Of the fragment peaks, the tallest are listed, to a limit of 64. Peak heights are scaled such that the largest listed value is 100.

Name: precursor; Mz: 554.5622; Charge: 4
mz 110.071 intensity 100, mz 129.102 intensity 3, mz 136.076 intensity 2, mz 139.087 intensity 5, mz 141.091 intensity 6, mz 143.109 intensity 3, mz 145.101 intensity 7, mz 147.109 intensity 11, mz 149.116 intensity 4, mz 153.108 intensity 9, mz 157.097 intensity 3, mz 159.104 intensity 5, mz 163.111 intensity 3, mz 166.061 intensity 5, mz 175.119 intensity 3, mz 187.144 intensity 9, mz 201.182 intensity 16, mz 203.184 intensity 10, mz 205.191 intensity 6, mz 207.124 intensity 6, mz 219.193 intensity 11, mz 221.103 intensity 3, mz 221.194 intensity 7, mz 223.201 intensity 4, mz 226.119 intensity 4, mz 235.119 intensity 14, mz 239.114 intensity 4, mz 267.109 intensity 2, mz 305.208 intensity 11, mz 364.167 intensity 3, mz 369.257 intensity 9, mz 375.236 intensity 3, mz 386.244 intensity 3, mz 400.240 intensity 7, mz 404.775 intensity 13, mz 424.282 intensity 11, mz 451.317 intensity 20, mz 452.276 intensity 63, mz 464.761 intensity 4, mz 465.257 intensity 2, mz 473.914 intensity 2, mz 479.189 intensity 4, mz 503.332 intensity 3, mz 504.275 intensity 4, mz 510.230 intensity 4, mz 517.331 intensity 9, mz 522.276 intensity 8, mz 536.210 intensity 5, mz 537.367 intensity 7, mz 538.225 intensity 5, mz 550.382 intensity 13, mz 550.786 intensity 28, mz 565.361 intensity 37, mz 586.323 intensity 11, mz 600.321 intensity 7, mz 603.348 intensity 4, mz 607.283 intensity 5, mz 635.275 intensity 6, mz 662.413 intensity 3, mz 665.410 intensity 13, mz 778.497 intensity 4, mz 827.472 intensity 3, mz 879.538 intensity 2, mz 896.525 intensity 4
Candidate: [iTRAQ8plex]-FIPHEN[Deamidated]GVHTIDVK[iTRAQ8plex], 0.98
Mods: an iTRAQ 8-plex tag on the N-terminus, deamidation on N6 and an iTRAQ 8-plex tag on K14
Monoisotopic mass: 2214.2258 Da
Precursor mass error: -2.8 ppm
Explained intensity: 64%
Backbone bonds with an ion: 13 of 13
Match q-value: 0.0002
Order not fixed by the main ion series: none
Peak labels: immonium H (110.071), int GV-CO (129.102), int GV (157.097), int PH-CO (207.124), int HT-H2O (221.103), int PH (235.119), int HT (239.114), int HE (267.109), intact tag (305.208), b(4)++ (400.240), a(1) (424.282), y(1) (451.317), b(1) (452.276), b(5)++ (464.761), int PHEN[Deamidated] (479.189), b(6)++ (522.276), int PHEN[Deamidated]G (536.210), a(2) (537.367), y(2) (550.382), b(7)++ (550.786), b(2) (565.361), b(8)++ (600.321), int PHEN[Deamidated]GV (635.275), b(3) (662.413), y(3) (665.410), y(4) (778.497), y(5) (879.538)

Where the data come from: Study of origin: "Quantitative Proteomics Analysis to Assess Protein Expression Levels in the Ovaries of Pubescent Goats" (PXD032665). The sample was obtained from Capra hircus. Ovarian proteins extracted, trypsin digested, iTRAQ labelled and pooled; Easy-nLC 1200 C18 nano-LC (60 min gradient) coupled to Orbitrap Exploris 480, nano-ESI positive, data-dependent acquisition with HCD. Sample conditions: strain: Anhui white goat; material: ovary; itraq mix: prepubertal and pubertal ovaries. Enzyme used for proteolysis: trypsin.